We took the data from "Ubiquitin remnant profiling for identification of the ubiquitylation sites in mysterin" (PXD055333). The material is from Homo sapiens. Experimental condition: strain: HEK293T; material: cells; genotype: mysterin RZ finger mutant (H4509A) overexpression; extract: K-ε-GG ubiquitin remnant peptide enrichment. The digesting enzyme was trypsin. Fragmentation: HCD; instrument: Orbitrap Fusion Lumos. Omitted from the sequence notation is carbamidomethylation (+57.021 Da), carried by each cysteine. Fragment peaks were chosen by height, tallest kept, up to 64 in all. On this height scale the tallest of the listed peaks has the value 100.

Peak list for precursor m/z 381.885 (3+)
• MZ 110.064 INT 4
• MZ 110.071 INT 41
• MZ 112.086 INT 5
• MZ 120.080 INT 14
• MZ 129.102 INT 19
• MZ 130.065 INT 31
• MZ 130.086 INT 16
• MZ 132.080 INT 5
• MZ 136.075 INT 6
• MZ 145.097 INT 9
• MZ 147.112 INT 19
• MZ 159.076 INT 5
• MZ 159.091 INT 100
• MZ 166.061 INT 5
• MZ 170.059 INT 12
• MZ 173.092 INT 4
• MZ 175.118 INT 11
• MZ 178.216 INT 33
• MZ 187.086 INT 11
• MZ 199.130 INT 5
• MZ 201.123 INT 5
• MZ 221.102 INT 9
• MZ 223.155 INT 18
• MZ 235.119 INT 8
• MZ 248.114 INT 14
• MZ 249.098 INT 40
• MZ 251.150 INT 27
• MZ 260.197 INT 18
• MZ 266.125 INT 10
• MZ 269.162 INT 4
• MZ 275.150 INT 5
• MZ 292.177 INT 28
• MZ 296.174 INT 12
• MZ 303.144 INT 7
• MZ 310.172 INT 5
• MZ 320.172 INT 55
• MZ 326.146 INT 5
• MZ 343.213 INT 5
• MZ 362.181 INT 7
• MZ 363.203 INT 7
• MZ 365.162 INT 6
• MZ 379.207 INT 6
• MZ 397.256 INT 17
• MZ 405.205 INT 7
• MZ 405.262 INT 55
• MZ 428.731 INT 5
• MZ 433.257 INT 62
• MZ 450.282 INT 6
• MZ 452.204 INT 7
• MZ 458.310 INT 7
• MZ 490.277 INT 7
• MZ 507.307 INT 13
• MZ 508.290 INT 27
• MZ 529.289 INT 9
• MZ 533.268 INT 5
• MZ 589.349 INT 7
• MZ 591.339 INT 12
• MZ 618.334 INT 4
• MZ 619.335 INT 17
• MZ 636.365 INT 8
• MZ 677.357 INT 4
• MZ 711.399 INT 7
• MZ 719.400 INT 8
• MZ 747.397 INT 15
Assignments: 110.071 [imm. H]; 112.086 [imm. R-NH3]; 129.102 [y1-H2O]; 130.086 [y1-NH3]; 136.075 [imm. Y]; 147.112 [y1]; 159.091 [imm. W]; 199.130 [y3++]; 223.155 [internal-HL-CO]; 251.150 [internal-HL]; 260.197 [y2]; 266.125 [internal-QH]; 292.177 [a2]; 303.144 [b2-NH3]; 310.172 [b4++]; 320.172 [b2]; 379.207 [internal-QHL]; 397.256 [y3]; 405.262 [a3]; 433.257 [b3]; 452.204 [internal-WQH]; 507.307 [y4-H2O]; 508.290 [y4-NH3]; 591.339 [a4]; 619.335 [b4]; 711.399 [y5]; 719.400 [a5]; 747.397 [b5]
Best candidate: RYLWQHLK
Confidence: 0.99
Modifications: none
Formula: C55H82N16O11
Intensity explained: 65%
Bond coverage: 6 of 7
Source protein: E3 ubiquitin-protein ligase RNF213 (RNF213, Q63HN8)
Protein positions: 588-595
Species: Homo sapiens
Order taken from the database: R1-Y2